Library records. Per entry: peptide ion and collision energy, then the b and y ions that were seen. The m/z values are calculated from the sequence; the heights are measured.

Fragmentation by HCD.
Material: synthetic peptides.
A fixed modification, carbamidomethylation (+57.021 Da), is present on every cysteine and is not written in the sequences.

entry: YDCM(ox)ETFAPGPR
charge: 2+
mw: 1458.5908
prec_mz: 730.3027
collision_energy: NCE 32
ms2:
- [175.119, 4, "y1"]
- [272.172, 4, "y2"]
- [279.098, 11, "b2"]
- [329.193, 7, "y3"]
- [426.246, 100, "y4"]
- [439.128, 18, "b3"]
- [497.283, 45, "y5"]
- [586.164, 3, "b4"]
- [591.258, 8, "y10++"]
- [644.352, 47, "y6"]
- [715.206, 2, "b5"]
- [745.399, 58, "y7"]
- [874.442, 62, "y8"]
- [1021.477, 17, "y9"]
- [1181.508, 6, "y10"]
- [1296.535, 5, "y11"]

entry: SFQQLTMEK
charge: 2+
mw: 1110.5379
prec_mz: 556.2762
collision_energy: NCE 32
ms2:
- [147.113, 46, "y1"]
- [235.108, 57, "b2"]
- [276.155, 31, "y2"]
- [311.167, 1, "y5++"]
- [363.166, 16, "b3"]
- [407.196, 56, "y3"]
- [439.226, 6, "y7++"]
- [491.225, 10, "b4"]
- [508.244, 100, "y4"]
- [512.760, 4, "y8++"]
- [604.309, 5, "b5"]
- [621.328, 76, "y5"]
- [705.357, 2, "b6"]
- [749.386, 79, "y6"]
- [877.445, 91, "y7"]
- [1024.513, 1, "y8"]

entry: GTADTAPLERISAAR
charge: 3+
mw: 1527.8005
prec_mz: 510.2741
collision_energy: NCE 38
ms2:
- [159.076, 25, "b2"]
- [175.119, 28, "y1"]
- [230.114, 2, "b3"]
- [246.156, 2, "y2"]
- [317.193, 2, "y3"]
- [337.209, 13, "y6++"]
- [345.140, 2, "b4"]
- [401.730, 4, "y7++"]
- [404.225, 7, "y4"]
- [458.272, 6, "y8++"]
- [506.799, 95, "y9++"]
- [517.309, 8, "y5"]
- [542.317, 43, "y10++"]
- [592.841, 100, "y11++"]
- [650.354, 54, "y12++"]
- [677.852, 2, "b14++"]
- [685.873, 50, "y13++"]
- [1012.590, 2, "y9"]
- [1125.590, 1, "b11"]

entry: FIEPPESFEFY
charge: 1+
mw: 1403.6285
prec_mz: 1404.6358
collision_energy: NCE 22
ms2:
- [713.350, 5, "b6"]
- [800.383, 8, "b7"]
- [918.388, 3, "y7"]
- [947.451, 13, "b8"]
- [1015.441, 100, "y8"]
- [1076.494, 20, "b9"]
- [1144.483, 14, "y9"]
- [1223.562, 28, "b10"]

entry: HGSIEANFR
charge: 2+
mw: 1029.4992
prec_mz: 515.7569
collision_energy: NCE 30
ms2:
- [175.119, 7, "y1"]
- [195.088, 50, "b2"]
- [282.120, 10, "b3"]
- [322.187, 2, "y2"]
- [395.204, 4, "b4"]
- [436.230, 2, "y3"]
- [507.267, 29, "y4"]
- [524.246, 4, "b5"]
- [595.283, 2, "b6"]
- [636.310, 15, "y5"]
- [709.326, 3, "b7"]
- [749.394, 14, "y6"]
- [836.426, 45, "y7"]
- [856.395, 2, "b8"]
- [893.448, 100, "y8"]

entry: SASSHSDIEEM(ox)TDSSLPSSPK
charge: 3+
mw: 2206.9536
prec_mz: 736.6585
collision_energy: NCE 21
ms2:
- [159.076, 5, "b2"]
- [244.166, 19, "y2"]
- [246.108, 1, "b3"]
- [258.145, 4, "y5++"]
- [331.198, 7, "y3"]
- [418.230, 3, "y4"]
- [457.696, 6, "b9++"]
- [470.199, 3, "b5"]
- [509.756, 8, "y10++"]
- [515.282, 100, "y5"]
- [522.217, 27, "b10++"]
- [557.231, 2, "b6"]
- [583.274, 21, "y11++"]
- [595.735, 56, "b11++"]
- [628.366, 19, "y6"]
- [646.259, 27, "b12++"]
- [647.795, 14, "y12++"]
- [672.258, 6, "b7"]
- [703.772, 43, "b13++"]
- [712.316, 4, "y13++"]
- [715.398, 18, "y7"]
- [747.288, 28, "b14++"]
- [785.342, 28, "b8"]
- [790.805, 9, "b15++"]
- [802.430, 49, "y8"]
- [847.346, 13, "b16++"]
- [914.385, 40, "b9"]
- [917.457, 47, "y9"]
- [939.389, 2, "b18++"]
- [982.905, 3, "b19++"]
- [1018.505, 44, "y10"]
- [1025.449, 6, "y19++"]
- [1043.428, 31, "b10"]
- [1165.541, 8, "y11"]
- [1190.463, 11, "b11"]
- [1291.511, 2, "b12"]
- [1294.583, 2, "y12"]
- [1693.686, 2, "b16"]